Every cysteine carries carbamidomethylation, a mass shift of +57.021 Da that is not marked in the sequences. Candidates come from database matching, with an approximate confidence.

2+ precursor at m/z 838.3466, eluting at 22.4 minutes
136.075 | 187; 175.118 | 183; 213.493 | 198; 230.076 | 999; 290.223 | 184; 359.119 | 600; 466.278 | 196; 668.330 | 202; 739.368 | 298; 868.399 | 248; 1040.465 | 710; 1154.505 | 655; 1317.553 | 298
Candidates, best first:
  NDEYNGDEASDYKR - 99%
Modifications: none
Chemical formula: C68H98N20O30
Precursor error: +1.7 ppm
Precursor neutral mass: 1674.679 Da
Order taken from the database: N1-D2, G6-D7, S10-D11, Y12-K13
Interpreted peaks: y1 = 175.118 | y3 = 466.278 | y5 = 668.330 | y6 = 739.368 | y7 = 868.399 | y9 = 1040.465 | y10 = 1154.505 | y11 = 1317.553 | b2 = 230.076 | b3 = 359.119 | immonium Y = 136.075

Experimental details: Species sampled: Microbacterium sp. Recorded for this sample: strain: Viu2A. Enzyme used for proteolysis: trypsin. Instrument used: Q Exactive HF.